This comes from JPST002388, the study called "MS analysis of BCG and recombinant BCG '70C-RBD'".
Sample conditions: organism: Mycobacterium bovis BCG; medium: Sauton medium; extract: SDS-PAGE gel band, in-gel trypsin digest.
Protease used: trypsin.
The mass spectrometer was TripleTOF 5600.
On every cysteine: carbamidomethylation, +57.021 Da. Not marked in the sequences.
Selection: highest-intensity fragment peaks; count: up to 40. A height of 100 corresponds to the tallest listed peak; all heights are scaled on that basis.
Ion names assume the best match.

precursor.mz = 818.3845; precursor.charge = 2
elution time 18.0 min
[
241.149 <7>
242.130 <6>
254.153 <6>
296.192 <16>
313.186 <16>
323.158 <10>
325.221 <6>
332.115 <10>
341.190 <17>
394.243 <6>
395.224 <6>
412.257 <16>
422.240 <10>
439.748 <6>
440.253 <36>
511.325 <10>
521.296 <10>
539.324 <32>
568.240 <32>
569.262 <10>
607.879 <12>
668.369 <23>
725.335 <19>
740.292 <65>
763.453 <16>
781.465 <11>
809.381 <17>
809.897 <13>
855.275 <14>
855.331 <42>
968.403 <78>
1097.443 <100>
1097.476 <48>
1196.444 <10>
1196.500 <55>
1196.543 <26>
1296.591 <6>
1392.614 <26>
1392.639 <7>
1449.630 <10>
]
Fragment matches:
- internal GPV, 254.153
- a4, 313.186
- b4, 341.190
- a5, 412.257
- b5-H2O, 422.240
- b5, 440.253
- a6, 511.325
- b6-H2O, 521.296
- b6, 539.324
- y4, 568.240
- b7, 668.369
- y13 2+, 725.335
- y6, 740.292
- b8-H2O, 763.453
- b8, 781.465
- p-H2O 2+, 809.381
- y7, 855.331
- y8, 968.403
- y9, 1097.443
- y10, 1196.500
- y12, 1392.639
- y13, 1449.630
Peptide call: VSGPVVELDGDEM[Dioxidation]TR [strong, 85%]
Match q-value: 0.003; Measured neutral mass: 1634.754 Da